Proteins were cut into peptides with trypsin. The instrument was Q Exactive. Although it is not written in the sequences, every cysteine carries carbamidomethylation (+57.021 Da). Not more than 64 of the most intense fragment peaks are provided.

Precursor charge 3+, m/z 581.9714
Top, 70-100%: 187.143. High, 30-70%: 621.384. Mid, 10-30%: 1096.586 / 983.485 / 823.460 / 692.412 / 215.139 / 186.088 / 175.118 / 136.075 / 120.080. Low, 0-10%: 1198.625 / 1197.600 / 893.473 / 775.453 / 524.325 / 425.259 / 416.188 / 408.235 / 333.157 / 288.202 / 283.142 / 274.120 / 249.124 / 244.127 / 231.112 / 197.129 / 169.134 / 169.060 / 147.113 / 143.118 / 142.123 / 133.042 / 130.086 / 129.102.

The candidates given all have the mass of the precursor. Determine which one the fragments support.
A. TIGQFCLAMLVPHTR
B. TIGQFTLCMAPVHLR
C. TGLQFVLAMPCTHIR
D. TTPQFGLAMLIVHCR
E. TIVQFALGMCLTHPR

Choose B, TIGQFTLCMAPVHLR.

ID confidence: 0.99
Peak labels: a2 at 187.143 | y5 at 621.384 | y8 at 983.485 | imm. F at 120.080 | internal-GQ at 186.088 | y6 at 692.412 | b2 at 215.139 | y7 at 823.460 | y1 at 175.118 | y9 at 1096.586 | y10 at 1197.600 | y3 at 425.259 | imm. C(cam) at 133.042 | internal-FT-H2O at 231.112 | y2 at 288.202 | internal-FT at 249.124 | y3-NH3 at 408.235 | y4 at 524.325 | internal-GQF at 333.157 | internal-LC at 274.120 | b2-H2O at 197.129